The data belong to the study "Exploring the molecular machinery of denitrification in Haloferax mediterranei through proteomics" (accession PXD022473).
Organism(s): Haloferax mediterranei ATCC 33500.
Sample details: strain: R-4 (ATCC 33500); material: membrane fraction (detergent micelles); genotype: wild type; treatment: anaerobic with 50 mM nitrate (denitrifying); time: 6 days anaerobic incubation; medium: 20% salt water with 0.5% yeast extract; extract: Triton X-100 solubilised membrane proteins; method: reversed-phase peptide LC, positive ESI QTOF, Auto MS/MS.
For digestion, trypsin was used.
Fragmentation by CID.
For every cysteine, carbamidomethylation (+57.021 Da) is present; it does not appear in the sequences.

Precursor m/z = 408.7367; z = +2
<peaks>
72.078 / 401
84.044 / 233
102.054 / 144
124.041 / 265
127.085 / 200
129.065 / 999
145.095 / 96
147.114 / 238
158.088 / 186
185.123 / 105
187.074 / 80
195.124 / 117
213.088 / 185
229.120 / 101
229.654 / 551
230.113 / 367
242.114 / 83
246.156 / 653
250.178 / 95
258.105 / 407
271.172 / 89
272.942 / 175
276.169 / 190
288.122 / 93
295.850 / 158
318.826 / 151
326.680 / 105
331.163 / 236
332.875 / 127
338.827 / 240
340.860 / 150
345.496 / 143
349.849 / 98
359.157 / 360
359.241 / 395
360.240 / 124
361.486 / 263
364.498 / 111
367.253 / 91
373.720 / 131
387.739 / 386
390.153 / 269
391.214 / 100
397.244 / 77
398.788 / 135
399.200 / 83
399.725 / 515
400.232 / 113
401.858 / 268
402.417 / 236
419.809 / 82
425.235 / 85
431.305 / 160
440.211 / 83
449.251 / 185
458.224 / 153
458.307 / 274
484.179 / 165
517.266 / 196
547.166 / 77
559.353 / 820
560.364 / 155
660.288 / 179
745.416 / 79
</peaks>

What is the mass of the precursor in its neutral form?
Evaluating 2 × (m/z − 1.00728) gives 815.459 Da.

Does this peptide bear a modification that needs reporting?
No.

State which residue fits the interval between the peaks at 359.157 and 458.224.
A residue mass of 99.068, that of valine (V), matches the observed gap of 99.067.

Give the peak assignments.
246.156 = y2, 359.241 = y3, 458.307 = y4, 229.654 = y4 2+, 559.353 = y5, 745.416 = y7, 129.065 = b2, 258.105 = b3, 359.157 = b4, 458.224 = b5, 271.172 = y5-H2O 2+, 440.211 = b5-H2O, 230.113 = a3, 331.163 = a4, 399.725 = prec-H2O 2+, 72.078 = imm V, 84.044 = imm E-H2O, 102.054 = imm E

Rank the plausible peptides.
AGETVLAR, very high

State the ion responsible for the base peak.
You are looking at b2 at m/z 129.065, which corresponds to the first 2 residues (AG), charge 1+.